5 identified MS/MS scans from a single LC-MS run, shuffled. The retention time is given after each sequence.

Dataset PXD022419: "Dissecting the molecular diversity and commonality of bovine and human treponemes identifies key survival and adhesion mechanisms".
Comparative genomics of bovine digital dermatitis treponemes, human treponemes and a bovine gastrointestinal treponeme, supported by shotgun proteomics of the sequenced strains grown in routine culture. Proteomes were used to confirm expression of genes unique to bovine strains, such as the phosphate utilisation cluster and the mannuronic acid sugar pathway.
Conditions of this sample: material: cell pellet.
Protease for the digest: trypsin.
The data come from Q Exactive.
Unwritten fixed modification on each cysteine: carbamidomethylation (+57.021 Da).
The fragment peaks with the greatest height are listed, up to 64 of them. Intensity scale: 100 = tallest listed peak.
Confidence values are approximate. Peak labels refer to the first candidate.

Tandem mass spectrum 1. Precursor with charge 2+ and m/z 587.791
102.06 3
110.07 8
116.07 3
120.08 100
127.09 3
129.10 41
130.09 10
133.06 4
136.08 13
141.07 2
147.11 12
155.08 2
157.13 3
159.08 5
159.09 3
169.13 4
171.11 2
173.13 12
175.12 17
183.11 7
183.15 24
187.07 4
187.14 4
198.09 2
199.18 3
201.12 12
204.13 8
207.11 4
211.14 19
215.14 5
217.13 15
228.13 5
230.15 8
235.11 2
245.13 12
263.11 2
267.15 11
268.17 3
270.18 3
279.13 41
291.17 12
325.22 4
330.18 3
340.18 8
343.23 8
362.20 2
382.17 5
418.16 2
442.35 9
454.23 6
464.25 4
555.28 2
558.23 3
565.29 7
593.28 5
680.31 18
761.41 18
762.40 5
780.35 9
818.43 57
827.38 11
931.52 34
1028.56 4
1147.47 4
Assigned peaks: y1 = 147.11 | y2 = 204.13 | y3 = 291.17 | y4 = 362.20 | y7 = 593.28 | y8 = 680.31 | y9 = 827.38 | b2 = 201.12 | y1-H2O = 129.10 | y1-NH3 = 130.09 | b2-H2O = 183.11 | b3-H2O = 330.18 | a2 = 173.13 | internal SFF = 382.17 | immonium F = 120.08
Top hit: LSFFSGSSASGK
Confidence: near certain, 99%
tR = 48.3 min

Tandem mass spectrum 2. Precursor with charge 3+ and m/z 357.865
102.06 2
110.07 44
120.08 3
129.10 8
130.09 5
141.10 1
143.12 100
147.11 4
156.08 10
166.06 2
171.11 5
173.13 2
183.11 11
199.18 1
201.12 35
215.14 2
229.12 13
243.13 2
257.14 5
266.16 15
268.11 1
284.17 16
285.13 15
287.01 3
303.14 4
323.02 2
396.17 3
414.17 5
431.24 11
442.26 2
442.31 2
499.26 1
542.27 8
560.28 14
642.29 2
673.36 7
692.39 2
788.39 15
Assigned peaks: y1 = 147.11 | y2 = 284.17 | y3 = 431.24 | y4 = 560.28 | y5 = 673.36 | y6 = 788.39 | b2 = 171.11 | y1-H2O = 129.10 | y1-NH3 = 130.09 | y2-H2O = 266.16 | y4-H2O = 542.27 | a2 = 143.12 | internal LD-CO = 201.12 | internal IE-CO = 215.14 | internal LD = 229.12 | internal IE = 243.13 | internal FH-CO = 257.14 | internal FH = 285.13 | internal EFH-H2O = 396.17 | internal EFH = 414.17 | immonium E = 102.06 | immonium H = 110.07 | immonium F = 120.08
Top hit: GILDIEFHK
Confidence: near certain, 99%
tR = 54.4 min

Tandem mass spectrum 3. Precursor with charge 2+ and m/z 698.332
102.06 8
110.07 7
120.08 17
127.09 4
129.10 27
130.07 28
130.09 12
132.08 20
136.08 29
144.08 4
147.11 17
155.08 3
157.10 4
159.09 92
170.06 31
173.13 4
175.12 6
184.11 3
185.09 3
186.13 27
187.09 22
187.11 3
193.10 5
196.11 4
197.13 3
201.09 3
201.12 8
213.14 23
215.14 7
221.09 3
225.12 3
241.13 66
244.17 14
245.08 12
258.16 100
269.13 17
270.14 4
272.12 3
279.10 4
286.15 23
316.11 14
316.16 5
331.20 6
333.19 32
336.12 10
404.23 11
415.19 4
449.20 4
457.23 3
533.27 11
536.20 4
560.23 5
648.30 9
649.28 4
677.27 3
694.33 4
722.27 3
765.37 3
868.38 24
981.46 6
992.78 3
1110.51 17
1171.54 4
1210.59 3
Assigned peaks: y1 = 147.11 | y2 = 333.19 | y3 = 404.23 | y4 = 533.27 | y5 = 648.30 | y7 = 868.38 | y8 = 981.46 | y9 = 1110.51 | b2 = 286.15 | b3 = 415.19 | y1-H2O = 129.10 | y1-NH3 = 130.09 | y2-NH3 = 316.16 | a2 = 258.16 | internal GY-CO = 193.10 | internal EA = 201.09 | internal GY = 221.09 | internal DE = 245.08 | internal YD = 279.10 | internal DEA = 316.11 | internal GYD = 336.12 | internal LGYD = 449.20 | immonium E = 102.06 | immonium Y = 136.08 | immonium W = 159.09
Top hit: WVELGYDEAWK
Confidence: near certain, 99%
tR = 62.6 min

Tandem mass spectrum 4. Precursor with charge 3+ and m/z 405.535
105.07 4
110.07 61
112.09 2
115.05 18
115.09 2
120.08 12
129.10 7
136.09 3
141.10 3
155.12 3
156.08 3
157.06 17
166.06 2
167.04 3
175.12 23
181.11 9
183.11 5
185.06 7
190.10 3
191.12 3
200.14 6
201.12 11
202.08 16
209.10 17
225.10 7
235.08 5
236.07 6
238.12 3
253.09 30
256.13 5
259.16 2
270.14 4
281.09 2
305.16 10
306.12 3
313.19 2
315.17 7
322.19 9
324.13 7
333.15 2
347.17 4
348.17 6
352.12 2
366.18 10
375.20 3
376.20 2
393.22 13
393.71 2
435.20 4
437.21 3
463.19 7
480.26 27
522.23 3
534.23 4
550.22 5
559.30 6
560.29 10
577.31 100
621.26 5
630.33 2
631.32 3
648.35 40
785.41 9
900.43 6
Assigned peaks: y1 = 175.12 | y2 = 322.19 | y3 = 393.22 | y4 = 480.26 | y5 = 577.31 | y6 = 648.35 | y7 = 785.41 | y8 = 900.43 | b2 = 202.08 | b3 = 315.17 | y2-NH3 = 305.16 | y3-NH3 = 376.20 | y5-H2O = 559.30 | y5-NH3 = 560.29 | y6-H2O = 630.33 | y6-NH3 = 631.32 | b2-NH3 = 185.06 | b5-NH3 = 550.22 | b6-NH3 = 621.26 | internal HA-CO = 181.11 | internal HA = 209.10 | internal DH-CO = 225.10 | internal APS-H2O = 238.12 | internal DH = 253.09 | internal APS = 256.13 | internal DHA = 324.13 | internal IDH = 366.18 | internal IDHA = 437.21 | immonium H = 110.07 | immonium R-NH3 = 112.09 | immonium F = 120.08
Top hit: SNIDHAPSAFR
Confidence: near certain, 99%
tR = 31.2 min

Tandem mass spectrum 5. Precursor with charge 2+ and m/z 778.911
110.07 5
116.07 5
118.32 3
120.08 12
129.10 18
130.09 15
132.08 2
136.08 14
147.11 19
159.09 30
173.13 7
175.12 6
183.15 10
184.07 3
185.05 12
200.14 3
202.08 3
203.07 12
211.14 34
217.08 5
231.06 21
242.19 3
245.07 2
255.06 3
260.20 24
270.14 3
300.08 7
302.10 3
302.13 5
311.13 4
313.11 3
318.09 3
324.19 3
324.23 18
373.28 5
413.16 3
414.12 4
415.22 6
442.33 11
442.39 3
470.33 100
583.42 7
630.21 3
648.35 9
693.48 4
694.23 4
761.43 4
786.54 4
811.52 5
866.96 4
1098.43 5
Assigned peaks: y1 = 147.11 | y2 = 260.20 | y3 = 373.28 | y4 = 470.33 | y5 = 583.42 | y7 = 811.52 | b2 = 231.06 | b3 = 318.09 | y1-H2O = 129.10 | y1-NH3 = 130.09 | y2-H2O = 242.19 | b3-H2O = 300.08 | b4-H2O = 414.12 | a2 = 203.07 | internal IP-CO = 183.15 | internal SN-H2O = 184.07 | internal SN = 202.08 | internal IP = 211.14 | internal SVD = 302.13 | internal LIP = 324.23 | internal SVDL = 415.22
Top hit: DDSNQSVDLIPLIK
Confidence: near certain, 99%
tR = 70.7 min